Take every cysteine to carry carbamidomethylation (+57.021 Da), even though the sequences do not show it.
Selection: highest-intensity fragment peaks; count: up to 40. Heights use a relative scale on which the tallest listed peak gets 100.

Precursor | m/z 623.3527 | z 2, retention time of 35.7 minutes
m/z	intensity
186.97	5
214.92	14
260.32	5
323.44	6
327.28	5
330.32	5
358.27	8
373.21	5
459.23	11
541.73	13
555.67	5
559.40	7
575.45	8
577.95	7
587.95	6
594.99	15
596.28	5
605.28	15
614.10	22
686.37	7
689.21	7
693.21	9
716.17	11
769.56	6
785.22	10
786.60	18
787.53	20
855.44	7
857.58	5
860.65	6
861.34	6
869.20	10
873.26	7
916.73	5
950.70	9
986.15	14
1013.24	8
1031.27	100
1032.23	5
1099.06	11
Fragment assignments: y9 = 1031.27, precursor-H2O(2+) = 614.10, y7 = 787.53, b2 = 214.92, b9 = 986.15, b4 = 459.23, y6 = 686.37, b8 = 873.26, b6 = 689.21, b8-H2O = 855.44, y7-H2O = 769.56, y9 iso1 = 1032.23, y3 = 373.21, a2 = 186.97, y2 = 260.32
Ranking:
- TLDETEALLLK	99%
Modifications: none; Elemental formula: C55H96N12O20; Explained intensity: 53%; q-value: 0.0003; Protein match: NADH-quinone oxidoreductase subunit D (nuoD, B2ULZ0); Protein positions: 205-215; Organism: Akkermansia muciniphila

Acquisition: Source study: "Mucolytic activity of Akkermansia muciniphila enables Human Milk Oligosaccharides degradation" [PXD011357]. The sample was obtained from Akkermansia muciniphila ATCC BAA-835. Cell pellets lysed in SDS/DTT buffer by sonication; 40 µg protein run on a Bis-Tris gel, each lane cut into 3 slices, in-gel trypsin digestion; nLC-MS/MS on LTQ-Orbitrap XL, MaxQuant label-free quantification. Conditions of this sample: strain: Muc T (ATCC BAA-835); material: cells; genotype: wild type; medium: basal medium with 0.5% purified mucin; time: 15 h. Proteolytic enzyme: trypsin. For these spectra the fragmentation method was CID. The fragment scans are low resolution (about ±0.5 m/z).